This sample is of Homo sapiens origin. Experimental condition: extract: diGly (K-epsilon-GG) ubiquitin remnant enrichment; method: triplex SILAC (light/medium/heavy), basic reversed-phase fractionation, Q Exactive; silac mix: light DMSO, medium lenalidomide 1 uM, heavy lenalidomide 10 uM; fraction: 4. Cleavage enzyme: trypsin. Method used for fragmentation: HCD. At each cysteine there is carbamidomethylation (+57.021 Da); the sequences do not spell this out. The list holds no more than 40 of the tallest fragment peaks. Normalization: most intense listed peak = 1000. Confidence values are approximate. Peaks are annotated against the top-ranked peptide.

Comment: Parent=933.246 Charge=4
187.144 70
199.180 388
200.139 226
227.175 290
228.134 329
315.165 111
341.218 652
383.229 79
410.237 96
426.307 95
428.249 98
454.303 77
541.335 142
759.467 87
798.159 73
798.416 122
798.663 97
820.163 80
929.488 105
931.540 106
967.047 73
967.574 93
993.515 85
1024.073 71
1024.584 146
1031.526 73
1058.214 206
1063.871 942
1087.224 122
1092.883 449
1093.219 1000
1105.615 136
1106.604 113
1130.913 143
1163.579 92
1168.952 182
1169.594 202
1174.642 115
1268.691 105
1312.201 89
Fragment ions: 759.47: y14++ | 931.54: y17++ +GTW | 1024.07: y19++ +NA | 1105.62: y20++ +Y | 993.52: y27+++ | 1031.53: y28+++ +N | 1063.87: y29+++ +P | 1092.88: y30+++ +S | 227.18: b2+ +LL | 341.22: b3+ +N | 454.30: b4+ +L | 541.34: b5+ +S | 199.18: a2+ | 426.31: a4+ | 200.14: int LN-CO | 228.13: int LN | 315.17: int NLS | 428.25: int LNLS | 1024.58: y19++ iso1 | 1093.22: y30+++ iso1
Candidate: LLNLSPNNQNSTSHYNAGTWGIVQGQLRPLLAPR
Reliability: 0.90
Mods: none; Molecular formula: C164H261N51O49; Intensity explained: 71%; Backbone bonds with an ion: 10 of 33; Measured neutral mass: 3728.955 Da; Order taken from the database: N8-H14, N16-A17, G18-W20, G21-R34